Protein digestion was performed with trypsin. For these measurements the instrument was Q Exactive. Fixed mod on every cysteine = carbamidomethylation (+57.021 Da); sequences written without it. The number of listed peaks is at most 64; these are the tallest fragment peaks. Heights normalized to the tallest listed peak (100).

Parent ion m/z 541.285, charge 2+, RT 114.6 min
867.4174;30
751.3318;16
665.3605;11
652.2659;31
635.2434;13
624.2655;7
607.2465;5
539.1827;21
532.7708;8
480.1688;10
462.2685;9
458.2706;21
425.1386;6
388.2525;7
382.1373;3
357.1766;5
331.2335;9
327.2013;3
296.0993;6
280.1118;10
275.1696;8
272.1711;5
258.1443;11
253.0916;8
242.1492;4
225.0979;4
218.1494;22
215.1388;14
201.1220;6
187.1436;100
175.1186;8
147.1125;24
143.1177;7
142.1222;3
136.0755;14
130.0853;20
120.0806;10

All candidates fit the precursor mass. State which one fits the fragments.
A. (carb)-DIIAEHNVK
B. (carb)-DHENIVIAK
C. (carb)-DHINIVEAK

Candidate B: (carb)-DHENIVIAK. Series b and y, matched ions: 2 for A, 9 for B and 4 for C.

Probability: 0.90
Peak labels:
y1	147.11
y2	218.15
y3	331.23
y8(2+)	462.27
b2	296.10
b3	425.14
b4	539.18
b5	652.27
b6	751.33
y1-NH3	130.09
y2-NH3	201.12
b5-NH3	635.24
p-NH3(2+)	532.77
internal NIV	327.20
internal ENI	357.18